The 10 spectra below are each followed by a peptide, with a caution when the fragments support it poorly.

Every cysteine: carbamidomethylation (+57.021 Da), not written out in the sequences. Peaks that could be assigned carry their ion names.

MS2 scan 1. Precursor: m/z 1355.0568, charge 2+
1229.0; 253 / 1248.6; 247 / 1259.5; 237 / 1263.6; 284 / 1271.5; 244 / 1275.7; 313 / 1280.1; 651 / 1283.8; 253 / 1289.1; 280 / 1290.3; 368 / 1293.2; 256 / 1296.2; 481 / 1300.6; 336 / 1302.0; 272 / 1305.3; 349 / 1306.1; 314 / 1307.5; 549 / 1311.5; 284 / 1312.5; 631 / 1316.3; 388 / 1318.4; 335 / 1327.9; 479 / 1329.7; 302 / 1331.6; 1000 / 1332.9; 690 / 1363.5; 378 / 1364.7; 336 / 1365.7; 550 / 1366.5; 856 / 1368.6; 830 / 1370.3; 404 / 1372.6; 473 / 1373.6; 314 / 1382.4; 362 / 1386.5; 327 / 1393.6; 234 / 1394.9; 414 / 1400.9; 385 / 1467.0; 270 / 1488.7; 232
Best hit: no reliable match
Neutral mass: 2708.099 Da

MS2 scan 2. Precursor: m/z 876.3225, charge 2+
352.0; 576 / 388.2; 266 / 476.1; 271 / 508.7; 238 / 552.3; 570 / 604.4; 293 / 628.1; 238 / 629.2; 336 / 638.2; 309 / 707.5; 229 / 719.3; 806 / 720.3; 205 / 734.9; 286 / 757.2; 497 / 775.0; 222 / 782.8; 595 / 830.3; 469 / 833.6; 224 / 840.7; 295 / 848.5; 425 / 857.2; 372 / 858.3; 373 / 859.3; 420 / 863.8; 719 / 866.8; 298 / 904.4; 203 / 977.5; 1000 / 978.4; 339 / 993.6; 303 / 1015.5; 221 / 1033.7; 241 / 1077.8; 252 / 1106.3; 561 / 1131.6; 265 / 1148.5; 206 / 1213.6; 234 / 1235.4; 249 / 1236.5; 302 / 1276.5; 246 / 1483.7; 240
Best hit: no confident match
Neutral mass: 1750.630 Da

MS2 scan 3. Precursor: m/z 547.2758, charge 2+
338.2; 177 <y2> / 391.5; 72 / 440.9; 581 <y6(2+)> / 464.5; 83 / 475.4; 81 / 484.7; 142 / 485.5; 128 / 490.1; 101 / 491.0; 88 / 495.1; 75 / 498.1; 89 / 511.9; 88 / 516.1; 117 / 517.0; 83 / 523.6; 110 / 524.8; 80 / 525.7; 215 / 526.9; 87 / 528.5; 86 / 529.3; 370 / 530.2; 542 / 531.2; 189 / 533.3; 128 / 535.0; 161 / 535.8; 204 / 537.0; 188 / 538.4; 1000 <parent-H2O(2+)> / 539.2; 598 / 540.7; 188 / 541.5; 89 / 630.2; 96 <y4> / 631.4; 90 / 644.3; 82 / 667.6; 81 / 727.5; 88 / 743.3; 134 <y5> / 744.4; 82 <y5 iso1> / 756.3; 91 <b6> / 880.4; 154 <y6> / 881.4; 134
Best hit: NVHLYEYR
Reliability: 80%
Next best: none
Neutral mass: 1092.537 Da

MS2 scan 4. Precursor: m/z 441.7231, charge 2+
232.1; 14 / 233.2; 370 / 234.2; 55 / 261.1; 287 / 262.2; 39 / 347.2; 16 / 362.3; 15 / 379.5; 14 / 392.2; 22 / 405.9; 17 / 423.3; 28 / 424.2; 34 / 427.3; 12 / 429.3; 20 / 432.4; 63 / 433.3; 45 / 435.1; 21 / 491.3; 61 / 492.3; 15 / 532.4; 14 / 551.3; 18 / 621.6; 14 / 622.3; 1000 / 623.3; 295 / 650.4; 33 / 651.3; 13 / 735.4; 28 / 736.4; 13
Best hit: no reliable match
Neutral mass: 881.432 Da

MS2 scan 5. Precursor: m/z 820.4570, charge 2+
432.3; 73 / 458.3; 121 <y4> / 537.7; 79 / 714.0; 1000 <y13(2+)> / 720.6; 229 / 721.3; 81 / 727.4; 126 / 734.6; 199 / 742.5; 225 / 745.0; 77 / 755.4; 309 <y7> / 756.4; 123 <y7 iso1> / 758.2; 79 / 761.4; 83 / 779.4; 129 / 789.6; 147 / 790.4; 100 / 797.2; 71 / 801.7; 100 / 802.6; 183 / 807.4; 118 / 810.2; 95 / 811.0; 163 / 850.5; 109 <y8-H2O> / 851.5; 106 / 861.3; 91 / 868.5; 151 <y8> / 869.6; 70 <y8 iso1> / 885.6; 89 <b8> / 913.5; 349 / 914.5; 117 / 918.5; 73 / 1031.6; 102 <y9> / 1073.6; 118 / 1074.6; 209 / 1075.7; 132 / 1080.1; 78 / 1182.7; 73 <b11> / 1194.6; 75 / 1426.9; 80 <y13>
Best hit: NVPLANYIPTVPVDK
Reliability: 90%
Next best: none
Modifications: none; Formula: C76H122N18O22; Backbone bonds with an ion: 5 of 14; Neutral mass: 1638.899 Da

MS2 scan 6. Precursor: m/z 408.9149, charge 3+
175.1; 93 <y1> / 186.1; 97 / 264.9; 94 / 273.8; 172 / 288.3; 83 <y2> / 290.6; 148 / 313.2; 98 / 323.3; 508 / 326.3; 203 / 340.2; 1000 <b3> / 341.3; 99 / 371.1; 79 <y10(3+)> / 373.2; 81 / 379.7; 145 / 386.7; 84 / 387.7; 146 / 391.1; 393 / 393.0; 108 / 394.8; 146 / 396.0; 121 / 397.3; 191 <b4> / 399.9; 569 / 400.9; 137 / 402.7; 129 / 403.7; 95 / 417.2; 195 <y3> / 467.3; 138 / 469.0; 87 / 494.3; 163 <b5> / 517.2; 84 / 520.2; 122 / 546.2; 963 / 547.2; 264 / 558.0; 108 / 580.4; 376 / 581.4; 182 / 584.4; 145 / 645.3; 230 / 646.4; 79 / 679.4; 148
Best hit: LLLGPEGKELR
Reliability: 40%
Next best: none
Neutral mass: 1223.723 Da

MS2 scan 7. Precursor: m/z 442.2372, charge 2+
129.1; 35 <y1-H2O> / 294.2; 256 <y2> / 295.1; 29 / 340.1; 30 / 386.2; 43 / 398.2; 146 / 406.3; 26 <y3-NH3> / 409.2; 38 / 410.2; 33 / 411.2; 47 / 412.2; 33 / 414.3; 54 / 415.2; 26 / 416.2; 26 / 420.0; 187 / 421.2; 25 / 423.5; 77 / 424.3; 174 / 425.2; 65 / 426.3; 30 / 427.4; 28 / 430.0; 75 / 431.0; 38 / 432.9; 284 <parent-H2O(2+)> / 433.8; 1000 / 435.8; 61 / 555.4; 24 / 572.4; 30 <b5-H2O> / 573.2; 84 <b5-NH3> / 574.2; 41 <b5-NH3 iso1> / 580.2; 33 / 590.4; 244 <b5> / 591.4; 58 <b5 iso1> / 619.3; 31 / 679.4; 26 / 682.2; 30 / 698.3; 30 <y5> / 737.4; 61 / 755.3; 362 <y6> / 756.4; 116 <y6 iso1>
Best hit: KGFQEFK
Reliability: 85%
Next best: none
Modifications: none; Formula: C42H62N10O11; Backbone bonds with an ion: 3 of 6; Neutral mass: 882.460 Da

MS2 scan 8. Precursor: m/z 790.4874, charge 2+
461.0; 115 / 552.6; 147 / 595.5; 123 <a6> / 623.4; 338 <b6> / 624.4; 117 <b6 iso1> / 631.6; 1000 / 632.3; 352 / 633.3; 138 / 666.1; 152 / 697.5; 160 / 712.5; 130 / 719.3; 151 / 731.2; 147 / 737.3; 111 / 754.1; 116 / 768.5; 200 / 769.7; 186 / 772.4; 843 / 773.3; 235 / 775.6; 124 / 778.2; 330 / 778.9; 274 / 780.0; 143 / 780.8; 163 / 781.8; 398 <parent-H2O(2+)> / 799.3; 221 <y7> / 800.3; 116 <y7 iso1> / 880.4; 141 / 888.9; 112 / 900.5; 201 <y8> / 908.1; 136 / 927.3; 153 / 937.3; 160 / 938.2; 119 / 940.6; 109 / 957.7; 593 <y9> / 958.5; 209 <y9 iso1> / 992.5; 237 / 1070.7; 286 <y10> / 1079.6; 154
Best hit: VPLSLLGTPLETVLK
Reliability: 75%
Next best: none
Neutral mass: 1578.960 Da

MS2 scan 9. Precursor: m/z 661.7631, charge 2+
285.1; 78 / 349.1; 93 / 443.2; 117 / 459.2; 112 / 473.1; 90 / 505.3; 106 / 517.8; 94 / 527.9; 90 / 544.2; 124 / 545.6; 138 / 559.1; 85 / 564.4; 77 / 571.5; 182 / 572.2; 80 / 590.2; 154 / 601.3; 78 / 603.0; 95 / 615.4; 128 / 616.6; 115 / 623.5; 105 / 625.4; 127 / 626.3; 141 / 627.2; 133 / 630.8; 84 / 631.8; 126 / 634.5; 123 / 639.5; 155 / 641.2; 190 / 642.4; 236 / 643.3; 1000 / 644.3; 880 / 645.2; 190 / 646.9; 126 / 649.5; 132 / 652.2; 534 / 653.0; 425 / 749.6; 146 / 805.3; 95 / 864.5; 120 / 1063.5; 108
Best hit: unassigned
Neutral mass: 1321.512 Da

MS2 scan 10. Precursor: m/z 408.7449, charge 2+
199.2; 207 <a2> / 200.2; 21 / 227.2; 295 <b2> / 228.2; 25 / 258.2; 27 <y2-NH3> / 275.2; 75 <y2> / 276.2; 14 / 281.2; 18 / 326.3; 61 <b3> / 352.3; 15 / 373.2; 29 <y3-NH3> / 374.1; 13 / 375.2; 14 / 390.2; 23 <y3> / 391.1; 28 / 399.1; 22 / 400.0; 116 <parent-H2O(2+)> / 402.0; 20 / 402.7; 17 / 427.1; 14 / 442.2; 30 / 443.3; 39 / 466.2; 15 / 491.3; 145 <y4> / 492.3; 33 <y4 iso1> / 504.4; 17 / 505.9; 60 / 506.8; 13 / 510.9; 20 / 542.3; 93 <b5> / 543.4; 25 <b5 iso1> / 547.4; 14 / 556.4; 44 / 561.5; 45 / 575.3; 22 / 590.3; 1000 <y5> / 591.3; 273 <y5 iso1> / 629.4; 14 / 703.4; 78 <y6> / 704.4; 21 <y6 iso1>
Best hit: ILVTDQK
Reliability: 90%
Next best: none
Modifications: none; Formula: C36H65N9O12; Backbone bonds with an ion: 5 of 6; Neutral mass: 815.475 Da

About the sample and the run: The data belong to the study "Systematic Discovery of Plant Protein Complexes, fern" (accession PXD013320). The sample is from Ceratopteris richardii. The digest was prepared with trypsin. Tandem mass spectra were obtained on Orbitrap Fusion. MS2 resolution: low (0.5 m/z tolerance).